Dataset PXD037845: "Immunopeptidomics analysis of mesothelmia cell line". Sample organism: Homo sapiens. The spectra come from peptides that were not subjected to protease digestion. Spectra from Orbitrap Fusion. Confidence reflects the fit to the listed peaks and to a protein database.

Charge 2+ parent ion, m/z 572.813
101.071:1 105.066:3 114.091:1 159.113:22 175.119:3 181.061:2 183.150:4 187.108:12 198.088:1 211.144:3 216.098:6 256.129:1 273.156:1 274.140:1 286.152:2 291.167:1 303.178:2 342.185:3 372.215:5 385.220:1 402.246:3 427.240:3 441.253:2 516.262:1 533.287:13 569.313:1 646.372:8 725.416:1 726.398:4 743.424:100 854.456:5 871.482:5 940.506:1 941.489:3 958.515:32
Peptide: SVSQPIMVQR, near certain
Modified residues: none; Molecular formula: C48H85N15O15S; Calculated mass: 1143.6070 Da; Cleavages seen: 8 of 9; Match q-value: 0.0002; Species: Homo sapiens; Order taken from the database: S1-V2
Peak annotations:
  101.07 imm Q
  159.11 a2
  175.12 y1
  183.15 int. PI-CO
  187.11 b2
  198.09 int. SQ-H2O
  211.14 int. PI
  216.10 int. SQ
  256.13 b3-H2O
  274.14 b3
  286.15 y2-NH3
  303.18 y2
  342.19 int. PIM
  372.22 y6²⁺
  385.22 y3-NH3
  402.25 y3
  441.25 int. PIMV
  516.26 y4-NH3
  533.29 y4
  569.31 int. PIMVQ
  646.37 y5
  726.40 y6-NH3
  743.42 y6
  854.46 y7-NH3
  871.48 y7
  940.51 y8-H2O
  941.49 y8-NH3
  958.52 y8